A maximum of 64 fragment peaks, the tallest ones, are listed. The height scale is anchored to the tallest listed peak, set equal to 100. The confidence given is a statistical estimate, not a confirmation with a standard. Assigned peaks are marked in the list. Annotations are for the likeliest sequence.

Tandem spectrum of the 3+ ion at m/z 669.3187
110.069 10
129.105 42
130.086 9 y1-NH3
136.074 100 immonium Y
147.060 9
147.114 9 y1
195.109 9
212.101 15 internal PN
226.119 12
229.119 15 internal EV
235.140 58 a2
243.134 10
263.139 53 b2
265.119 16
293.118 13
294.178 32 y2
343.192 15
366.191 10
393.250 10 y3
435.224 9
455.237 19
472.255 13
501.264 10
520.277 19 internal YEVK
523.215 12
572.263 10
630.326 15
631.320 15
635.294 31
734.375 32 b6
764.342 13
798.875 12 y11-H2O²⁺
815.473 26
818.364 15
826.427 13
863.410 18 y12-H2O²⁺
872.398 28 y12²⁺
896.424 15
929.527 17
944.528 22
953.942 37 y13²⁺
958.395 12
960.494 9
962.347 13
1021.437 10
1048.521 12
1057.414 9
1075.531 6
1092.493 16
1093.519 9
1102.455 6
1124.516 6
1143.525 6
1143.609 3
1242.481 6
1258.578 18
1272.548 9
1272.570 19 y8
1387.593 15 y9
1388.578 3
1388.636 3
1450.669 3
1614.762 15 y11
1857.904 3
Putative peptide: VYEVKDPNC[Glutathione]IFVFK, 0.85; something else, 0.15
Mods: glutathionylation on C9
Molecular formula: C91H136N20O27S2
Error: +0.9 ppm
Bonds covered: 8 of 13
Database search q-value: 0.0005

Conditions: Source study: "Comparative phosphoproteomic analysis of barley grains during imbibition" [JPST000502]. Recorded for this sample: organism: Hordeum vulgare; strain: Golden Promise; material: embryo; extract: phosphopeptide enrichment (HAMMOC, titania). Proteolysis: trypsin. MS used: TripleTOF 5600.